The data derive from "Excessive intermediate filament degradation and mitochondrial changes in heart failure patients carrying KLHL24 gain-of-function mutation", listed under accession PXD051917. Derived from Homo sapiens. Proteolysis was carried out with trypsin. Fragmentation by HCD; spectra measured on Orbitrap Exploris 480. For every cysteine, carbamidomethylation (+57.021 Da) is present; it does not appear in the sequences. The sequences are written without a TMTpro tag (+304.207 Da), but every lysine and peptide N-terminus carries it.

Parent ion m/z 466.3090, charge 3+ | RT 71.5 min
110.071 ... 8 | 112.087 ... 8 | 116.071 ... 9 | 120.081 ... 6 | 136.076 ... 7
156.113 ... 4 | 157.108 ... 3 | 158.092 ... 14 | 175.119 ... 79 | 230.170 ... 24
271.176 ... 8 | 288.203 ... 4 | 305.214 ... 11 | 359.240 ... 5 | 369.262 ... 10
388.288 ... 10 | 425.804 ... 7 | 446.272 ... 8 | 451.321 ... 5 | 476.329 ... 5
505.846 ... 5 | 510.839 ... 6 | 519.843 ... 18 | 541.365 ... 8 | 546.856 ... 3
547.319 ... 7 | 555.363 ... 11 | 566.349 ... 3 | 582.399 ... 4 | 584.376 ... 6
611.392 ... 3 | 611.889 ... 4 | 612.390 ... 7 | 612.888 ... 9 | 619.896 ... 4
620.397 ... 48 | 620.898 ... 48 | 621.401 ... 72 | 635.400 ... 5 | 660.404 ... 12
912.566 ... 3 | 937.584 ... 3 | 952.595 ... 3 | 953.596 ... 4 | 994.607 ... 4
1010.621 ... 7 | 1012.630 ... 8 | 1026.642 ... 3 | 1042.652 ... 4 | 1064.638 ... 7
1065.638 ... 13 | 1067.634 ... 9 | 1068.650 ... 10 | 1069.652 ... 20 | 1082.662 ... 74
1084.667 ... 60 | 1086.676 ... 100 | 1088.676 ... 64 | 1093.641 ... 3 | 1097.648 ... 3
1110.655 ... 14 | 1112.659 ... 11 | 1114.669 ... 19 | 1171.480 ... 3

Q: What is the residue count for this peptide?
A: 7 residues.

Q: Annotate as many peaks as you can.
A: 175.119 = y1+, 288.203 = y2+, 359.240 = y3+, 446.272 = y4+, 547.319 = y5+, 660.404 = y6+, 369.262 = b1++, 425.804 = b2++, 476.329 = b3++, 519.843 = b4++, 555.363 = b5++, 157.108 = y1-H2O+, 158.092 = y1-NH3+, 271.176 = y2-NH3+, 510.839 = b4-H2O++, 112.087 = R-NH3 immonium, 305.214 = tag ion

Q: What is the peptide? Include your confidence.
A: KITSALR, 0.99

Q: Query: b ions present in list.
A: b1, b2, b3, b4 and b5.

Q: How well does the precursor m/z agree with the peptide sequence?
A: Using the theoretical m/z of 466.3092, one obtains an error of -0.5 ppm.

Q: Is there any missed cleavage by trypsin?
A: 1, namely after K1.

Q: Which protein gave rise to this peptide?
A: Signal recognition particle subunit SRP54 (SRP54, P61011), residues 9 to 15.